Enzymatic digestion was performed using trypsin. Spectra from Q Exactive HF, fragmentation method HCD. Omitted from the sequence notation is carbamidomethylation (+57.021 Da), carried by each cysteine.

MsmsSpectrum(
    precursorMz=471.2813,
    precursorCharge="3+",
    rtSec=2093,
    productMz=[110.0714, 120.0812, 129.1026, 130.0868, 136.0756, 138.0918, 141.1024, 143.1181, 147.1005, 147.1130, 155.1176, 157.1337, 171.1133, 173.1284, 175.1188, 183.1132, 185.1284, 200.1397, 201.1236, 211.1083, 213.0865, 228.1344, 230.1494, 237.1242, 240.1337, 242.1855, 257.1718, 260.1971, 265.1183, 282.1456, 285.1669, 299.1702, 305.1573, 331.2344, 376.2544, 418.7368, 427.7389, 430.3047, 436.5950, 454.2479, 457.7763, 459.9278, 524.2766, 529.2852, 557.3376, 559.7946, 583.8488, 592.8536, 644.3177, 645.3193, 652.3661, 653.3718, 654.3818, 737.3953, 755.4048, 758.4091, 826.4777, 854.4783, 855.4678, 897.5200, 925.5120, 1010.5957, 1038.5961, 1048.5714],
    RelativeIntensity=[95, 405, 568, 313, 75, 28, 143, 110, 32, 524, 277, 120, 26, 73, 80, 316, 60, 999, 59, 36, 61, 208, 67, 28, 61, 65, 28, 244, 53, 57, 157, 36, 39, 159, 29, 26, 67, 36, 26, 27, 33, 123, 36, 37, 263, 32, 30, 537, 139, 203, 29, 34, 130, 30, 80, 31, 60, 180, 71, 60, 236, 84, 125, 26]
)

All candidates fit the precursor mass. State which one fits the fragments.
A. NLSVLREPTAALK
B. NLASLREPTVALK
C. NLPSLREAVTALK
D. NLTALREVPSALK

Candidate B: NLASLREPTVALK. In terms of matched b and y ions, the counts are 5 for A, 8 for B, 5 for C and 6 for D.

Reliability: 0.99
Fragment assignments:
ion	m/z
a2	200.1397
y1-18	129.1026
y11^2+	592.8536
y1	147.1130
SL-18 internal	183.1132
y1-17	130.0868
y10^2+	557.3376
y2	260.1971
b2	228.1344
y3	331.2344
LA-28 internal	157.1337
VA-28 internal	143.1181
SL-28 internal	173.1284
y2-18	242.1855
LA internal	185.1284
SL internal	201.1236
b3-17	282.1456
b3	299.1702
y4	430.3047
b2-17	211.1083
y11-18^2+	583.8488
y5-18^2+	257.1718
VA internal	171.1133